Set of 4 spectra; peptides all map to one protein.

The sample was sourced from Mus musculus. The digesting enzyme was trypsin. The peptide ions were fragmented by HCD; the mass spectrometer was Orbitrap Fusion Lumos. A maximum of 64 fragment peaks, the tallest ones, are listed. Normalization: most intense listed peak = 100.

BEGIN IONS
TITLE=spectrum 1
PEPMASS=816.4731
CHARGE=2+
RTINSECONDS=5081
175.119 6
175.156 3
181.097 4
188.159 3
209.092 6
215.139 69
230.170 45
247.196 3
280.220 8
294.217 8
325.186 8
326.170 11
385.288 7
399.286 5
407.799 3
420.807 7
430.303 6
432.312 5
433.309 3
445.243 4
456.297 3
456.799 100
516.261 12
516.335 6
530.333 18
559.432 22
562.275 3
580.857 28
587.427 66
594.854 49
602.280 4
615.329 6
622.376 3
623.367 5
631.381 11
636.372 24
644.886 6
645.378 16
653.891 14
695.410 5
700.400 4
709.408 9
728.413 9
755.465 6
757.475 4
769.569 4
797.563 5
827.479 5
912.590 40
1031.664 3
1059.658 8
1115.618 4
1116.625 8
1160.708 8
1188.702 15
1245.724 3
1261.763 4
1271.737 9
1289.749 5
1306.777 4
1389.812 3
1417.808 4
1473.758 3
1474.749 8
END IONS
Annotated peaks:
mz,ion
215.139,y2
587.427,b1
594.854,b6(2+)
230.170,intact tag
912.590,b4
636.372,b7-18(2+)
559.432,a1
530.333,b5(2+)
645.378,b7(2+)
1188.702,b6
326.170,y3-17
709.408,b8(2+)
1271.737,b7-18
1160.708,a6
325.186,y3-18
1059.658,b5
797.563,b3
1289.749,b7
769.569,a3
602.280,internal-PLDFE
700.400,b8-18(2+)
1417.808,b8
1031.664,a5
1389.812,a8
Best match: [TMT6plex]-K[TMT6plex]PLDFETQPV [almost certain, 99%]

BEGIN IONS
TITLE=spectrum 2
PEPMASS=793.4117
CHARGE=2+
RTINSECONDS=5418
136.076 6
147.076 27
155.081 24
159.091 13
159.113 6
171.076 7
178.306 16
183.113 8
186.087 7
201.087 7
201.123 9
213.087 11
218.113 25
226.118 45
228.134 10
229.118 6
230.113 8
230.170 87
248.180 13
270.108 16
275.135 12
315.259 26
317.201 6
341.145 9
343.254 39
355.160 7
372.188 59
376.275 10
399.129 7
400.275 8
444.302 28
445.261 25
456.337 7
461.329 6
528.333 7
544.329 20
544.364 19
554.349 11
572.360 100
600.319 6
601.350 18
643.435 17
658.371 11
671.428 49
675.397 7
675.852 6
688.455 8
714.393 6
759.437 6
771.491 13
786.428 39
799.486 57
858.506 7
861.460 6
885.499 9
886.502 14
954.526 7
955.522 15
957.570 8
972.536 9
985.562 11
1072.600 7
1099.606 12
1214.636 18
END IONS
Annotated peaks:
mz,ion
572.360,b3
230.170,intact tag
372.188,y4
799.486,b5
671.428,b4
226.118,internal-PGA
343.254,b1
444.302,b2
147.076,y1
315.259,a1
218.113,y2
155.081,internal-PG
544.364,a3
1214.636,b8
643.435,a4
270.108,internal-DPG
159.091,immonium W
771.491,a5
1099.606,b7
275.135,y3
213.087,internal-DP
554.349,b3-18
985.562,b6
228.134,internal-QV
341.145,internal-DPGA
957.570,a6
230.113,internal-TQ
201.087,y2-17
355.160,y4-17
Best match: [TMT6plex]-ITQVQWNDPGAQ [almost certain, 99%]

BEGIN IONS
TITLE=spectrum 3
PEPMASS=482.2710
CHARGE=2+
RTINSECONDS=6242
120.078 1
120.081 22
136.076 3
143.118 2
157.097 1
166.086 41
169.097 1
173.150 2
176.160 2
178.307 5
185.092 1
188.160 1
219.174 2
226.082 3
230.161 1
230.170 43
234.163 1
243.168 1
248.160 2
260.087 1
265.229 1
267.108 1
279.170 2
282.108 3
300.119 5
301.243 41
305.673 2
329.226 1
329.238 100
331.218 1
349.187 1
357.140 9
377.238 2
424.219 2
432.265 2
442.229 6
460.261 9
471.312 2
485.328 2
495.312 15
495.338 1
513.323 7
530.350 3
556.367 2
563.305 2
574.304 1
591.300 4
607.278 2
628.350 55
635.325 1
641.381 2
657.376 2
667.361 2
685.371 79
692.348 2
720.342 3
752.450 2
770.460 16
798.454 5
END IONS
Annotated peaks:
mz,ion
329.238,b1
685.371,b5
628.350,b4
230.170,intact tag
301.243,a1
166.086,y1
120.081,immonium F
770.460,a6
495.312,b3-18
357.140,internal-PSDG
513.323,b3
798.454,b6
300.119,internal-PSD
282.108,internal-PSD-18
279.170,y2
667.361,b5-18
657.376,a5
485.328,a3
260.087,internal-SDG
185.092,internal-PS
157.097,internal-PS-28
Best match: [TMT6plex]-VPSDGLF [highly likely, 90%]

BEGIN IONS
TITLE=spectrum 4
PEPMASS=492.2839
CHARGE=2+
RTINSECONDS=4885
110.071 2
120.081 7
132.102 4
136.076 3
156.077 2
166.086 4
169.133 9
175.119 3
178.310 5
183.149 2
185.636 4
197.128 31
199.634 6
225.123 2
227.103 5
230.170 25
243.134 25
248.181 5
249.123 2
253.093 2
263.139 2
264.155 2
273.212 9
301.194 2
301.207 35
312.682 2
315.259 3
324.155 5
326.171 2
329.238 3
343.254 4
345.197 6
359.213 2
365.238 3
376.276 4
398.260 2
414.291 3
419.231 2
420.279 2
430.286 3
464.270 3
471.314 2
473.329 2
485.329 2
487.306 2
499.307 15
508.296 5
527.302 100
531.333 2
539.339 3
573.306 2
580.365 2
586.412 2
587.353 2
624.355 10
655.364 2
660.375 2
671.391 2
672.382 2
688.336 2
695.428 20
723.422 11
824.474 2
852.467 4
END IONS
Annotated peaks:
mz,ion
527.302,b3
301.207,b1
197.128,internal-PV
230.170,intact tag
243.134,y2-18
695.428,a5
499.307,a3
723.422,b5
624.355,b4
169.133,internal-PV-28
273.212,a1
227.103,internal-PE
324.155,internal-PEP
852.467,b6
132.102,y1
398.260,b2
326.171,internal-EPV
824.474,a6
Best match: [TMT6plex]-APEPVEI [almost certain, 98%]

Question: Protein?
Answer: Cadherin-17 (Cdh17, Q9R100).

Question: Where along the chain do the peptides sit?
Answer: APEPVEI (240-246), ITQVQWNDPGAQ (258-269), VPSDGLF (387-393), KPLDFETQPV (516-525).

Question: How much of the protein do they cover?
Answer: Residues covered: 36; residues in the protein: 827; coverage: 4%.